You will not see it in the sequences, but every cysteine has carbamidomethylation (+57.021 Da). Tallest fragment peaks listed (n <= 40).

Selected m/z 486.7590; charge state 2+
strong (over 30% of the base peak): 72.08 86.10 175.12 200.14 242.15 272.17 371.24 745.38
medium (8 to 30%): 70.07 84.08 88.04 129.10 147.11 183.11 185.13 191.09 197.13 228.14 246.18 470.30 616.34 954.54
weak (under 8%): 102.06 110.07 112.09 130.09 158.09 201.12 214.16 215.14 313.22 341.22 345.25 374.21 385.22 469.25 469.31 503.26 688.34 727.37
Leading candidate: NLEIEQAR 99%
Formula: C40H69N13O15 | Precursor error: -0.2 ppm | Explained intensity: 32% | Bonds covered: 6 of 7 | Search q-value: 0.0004 | Species: Streptomyces rimosus | Order not fixed by the main ion series: N1-L2
Peak identities: 86.10: immonium L/I, 102.06: immonium E, 112.09: immonium R-NH3, 158.09: y1-NH3, 175.12: y1, 200.14: a2, 228.14: b2, 374.21: y3, 503.26: y4, 616.34: y5, 727.37: b6, 745.38: y6

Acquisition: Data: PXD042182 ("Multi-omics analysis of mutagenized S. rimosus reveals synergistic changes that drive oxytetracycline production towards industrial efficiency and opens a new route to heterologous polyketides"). Origin (species): Streptomyces rimosus subsp. rimosus. Glass-bead lysis in ammonium bicarbonate, trifluoroethanol, DTT/iodoacetamide, trypsin digestion, SepPak cleanup; nanoLC C18 67 min gradient on Q Exactive Plus, data-dependent top 10 HCD; MaxQuant label-free quantification. Experimental condition: material: cells. Digest: trypsin. Multiply charged fragments may be listed at their singly charged m/z, since the data were charge-deconvoluted.